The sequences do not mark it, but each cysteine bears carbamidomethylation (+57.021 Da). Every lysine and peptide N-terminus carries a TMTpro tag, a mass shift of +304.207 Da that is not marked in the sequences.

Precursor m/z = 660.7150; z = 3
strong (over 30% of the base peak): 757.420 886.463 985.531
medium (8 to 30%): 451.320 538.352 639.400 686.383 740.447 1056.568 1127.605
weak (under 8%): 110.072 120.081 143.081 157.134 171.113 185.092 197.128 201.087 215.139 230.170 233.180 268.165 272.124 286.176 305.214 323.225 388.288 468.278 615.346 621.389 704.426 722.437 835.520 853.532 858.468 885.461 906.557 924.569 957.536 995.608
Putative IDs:
  YFAAEVAALTTSK (99%)
Modifications: only the fixed ones | Elemental formula: C79[13C]14H148N16[15N]4O26 | Calculated monoisotopic mass: 1979.1225 Da | Precursor error: +0.4 ppm | Bond coverage: 12 of 12 | From protein: Short/branched chain specific acyl-CoA dehydrogenase, mitochondrial (ACADSB, A0A9F2PL75) | Residues: 373-385 | Species: Python bivittatus
Peaks accounted for: 120.081 is F immonium, 143.081 is int. AA, 171.113 is int. VA, 197.128 is int. LT-18, 201.087 is int. AE, 215.139 is int. LT, 268.165 is int. ALT-18, 272.124 is int. AAE, 286.176 is int. ALT, 305.214 is cleaved tag, 451.320 is y1, 468.278 is b1, 538.352 is y2, 615.346 is b2, 621.389 is y3-18, 639.400 is y3, 686.383 is b3, 722.437 is y4-18, 740.447 is y4, 757.420 is b4, 835.520 is y5-18, 853.532 is y5, 858.468 is a5, 886.463 is b5, 906.557 is y6-18, 924.569 is y6, 957.536 is a6, 985.531 is b6, 995.608 is y7, 1056.568 is b7, 1127.605 is b8

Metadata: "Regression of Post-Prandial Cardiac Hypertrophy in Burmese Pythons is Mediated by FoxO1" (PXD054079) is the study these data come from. The sample comes from Python bivittatus. The sample: material: heart ventricle tissue; mixed: pooled feeding timepoints (TMT multiplex). Protease for the digest: trypsin. Acquisition instrument: Q Exactive HF-X. These are deconvoluted peaks, so an ion of higher charge, the precursor included, can appear at its 1+ m/z.